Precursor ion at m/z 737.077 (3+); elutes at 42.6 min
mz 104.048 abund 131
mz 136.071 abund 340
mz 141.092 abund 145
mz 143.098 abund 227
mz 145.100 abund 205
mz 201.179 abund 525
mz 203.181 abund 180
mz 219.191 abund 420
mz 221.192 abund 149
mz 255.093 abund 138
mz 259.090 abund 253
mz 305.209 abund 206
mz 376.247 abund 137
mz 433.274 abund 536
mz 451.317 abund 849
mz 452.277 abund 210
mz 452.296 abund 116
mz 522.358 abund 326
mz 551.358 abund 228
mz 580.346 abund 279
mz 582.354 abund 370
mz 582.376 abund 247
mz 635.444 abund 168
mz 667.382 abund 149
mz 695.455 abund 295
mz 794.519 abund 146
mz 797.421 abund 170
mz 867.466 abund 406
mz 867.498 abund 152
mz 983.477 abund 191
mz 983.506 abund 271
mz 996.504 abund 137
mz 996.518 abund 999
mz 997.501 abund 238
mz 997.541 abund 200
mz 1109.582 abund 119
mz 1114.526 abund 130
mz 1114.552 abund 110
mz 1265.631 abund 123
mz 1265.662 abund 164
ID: (+304.21)-FVMDGEMPSYLLAK(+304.21) - firm
Elemental formula: C87[13C]14H161N21[15N]2O27S2; Cleavages seen: 8 of 13; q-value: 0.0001; Protein match: Aconitase/3-isopropylmalate dehydratase large subunit alpha/beta/alpha domain-containing protein (Ahy_A08g041269, A0A445C252); Stretches of unproven order: M3-D4, G5-E6, P8-L11
Identified fragments: 451.317 is y1 | 522.358 is y2 | 635.444 is y3 | 452.277 is b1 | 551.358 is b2 | 797.421 is b4 | 983.477 is b6 | 1114.526 is b7

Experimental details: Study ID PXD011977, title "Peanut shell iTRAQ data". The sample was obtained from Arachis hypogaea. The sample: run type: fraction series; material: shell; extract: high-pH reversed-phase peptide fraction; itraq channels: mixed treatment conditions. The protease used was trypsin. Spectra from TripleTOF 5600.